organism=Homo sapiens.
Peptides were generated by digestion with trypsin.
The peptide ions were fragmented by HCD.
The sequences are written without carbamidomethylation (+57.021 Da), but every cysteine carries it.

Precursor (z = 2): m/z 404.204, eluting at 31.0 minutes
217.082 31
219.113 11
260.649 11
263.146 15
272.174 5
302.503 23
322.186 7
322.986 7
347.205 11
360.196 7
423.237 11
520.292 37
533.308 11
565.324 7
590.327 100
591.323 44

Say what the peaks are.
217.082 is b2, 260.649 is y4 2+, 322.186 is y2, 423.237 is y3, 520.292 is y4, 591.323 is y5

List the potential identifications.
  SEAPTFR: 0.99

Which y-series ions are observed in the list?
y2, y3, y4 and y5.

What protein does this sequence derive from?
A disintegrin and metalloproteinase with thrombospondin motifs 12 (ADAMTS12, P58397), residues 598 to 604.